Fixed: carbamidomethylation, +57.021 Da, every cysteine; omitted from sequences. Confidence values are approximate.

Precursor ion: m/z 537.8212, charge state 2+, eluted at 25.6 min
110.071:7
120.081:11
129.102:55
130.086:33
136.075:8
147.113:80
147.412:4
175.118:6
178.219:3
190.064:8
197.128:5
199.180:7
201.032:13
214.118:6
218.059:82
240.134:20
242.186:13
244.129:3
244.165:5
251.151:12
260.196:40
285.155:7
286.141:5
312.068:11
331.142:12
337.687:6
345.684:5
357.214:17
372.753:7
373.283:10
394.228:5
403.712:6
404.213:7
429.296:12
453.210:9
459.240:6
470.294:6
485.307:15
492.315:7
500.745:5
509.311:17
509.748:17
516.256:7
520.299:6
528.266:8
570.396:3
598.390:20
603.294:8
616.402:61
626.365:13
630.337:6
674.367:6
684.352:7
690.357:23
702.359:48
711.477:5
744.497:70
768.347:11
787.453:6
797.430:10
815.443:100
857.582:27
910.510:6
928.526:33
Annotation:
147.11 y1 +K
260.20 y2 +I
373.28 y3 +L
616.40 y6 +GSV
744.50 y7 +K
372.75 y7 2+
857.58 y8 +I
429.30 y8 2+
509.31 y9 2+ +C
218.06 b2 +GC
331.14 b3 +I
459.24 b4 +K
516.26 b5 +G
603.29 b6 +S
702.36 b7 +V
815.44 b8 +L
928.53 b9 +I
129.10 y1-H2O
130.09 y1-NH3
242.19 y2-H2O
598.39 y6-H2O
684.35 b7-H2O
797.43 b8-H2O
910.51 b9-H2O
190.06 a2
674.37 a7
787.45 a8
244.13 internal GSV
357.21 internal GSVL
Top candidate: GCIKGSVLIK
ID confidence: confident
Chemical formula: C47H87N13O13S
Monoisotopic mass: 1073.6267 Da
Error: +1.1 ppm
Matched intensity: 73%
Backbone bonds with an ion: 9 of 9
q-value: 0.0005

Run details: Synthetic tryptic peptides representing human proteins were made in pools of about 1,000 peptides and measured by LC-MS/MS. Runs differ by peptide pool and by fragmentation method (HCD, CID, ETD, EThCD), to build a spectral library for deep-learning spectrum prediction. Sample details: run type: standard; material: synthetic tryptic peptide pool. Acquisition: HCD on Orbitrap Fusion ETD. The peptides are synthetic standards.